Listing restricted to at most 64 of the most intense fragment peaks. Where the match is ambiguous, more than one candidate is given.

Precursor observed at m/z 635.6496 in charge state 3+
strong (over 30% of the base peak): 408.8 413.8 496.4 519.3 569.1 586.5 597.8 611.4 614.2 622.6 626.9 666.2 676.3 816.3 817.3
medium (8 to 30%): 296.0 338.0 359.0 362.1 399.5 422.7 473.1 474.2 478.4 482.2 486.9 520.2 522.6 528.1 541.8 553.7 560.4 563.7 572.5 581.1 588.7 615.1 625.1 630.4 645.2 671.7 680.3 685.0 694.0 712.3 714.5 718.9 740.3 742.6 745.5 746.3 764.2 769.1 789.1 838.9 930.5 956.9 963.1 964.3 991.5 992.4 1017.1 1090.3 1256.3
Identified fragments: no ion series assigned
Matches: none found
Observed mass: 1903.927 Da

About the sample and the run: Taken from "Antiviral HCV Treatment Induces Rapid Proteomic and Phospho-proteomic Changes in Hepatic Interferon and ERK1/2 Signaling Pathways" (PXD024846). Sample origin: Homo sapiens. Sample conditions: material: liver biopsy; clinical group: chronic hepatitis C virus infection; treatment: before and after direct-acting antiviral therapy mixed in TMT plex. Note that the instrument was Orbitrap Fusion. MS2 resolution: low (0.5 m/z tolerance).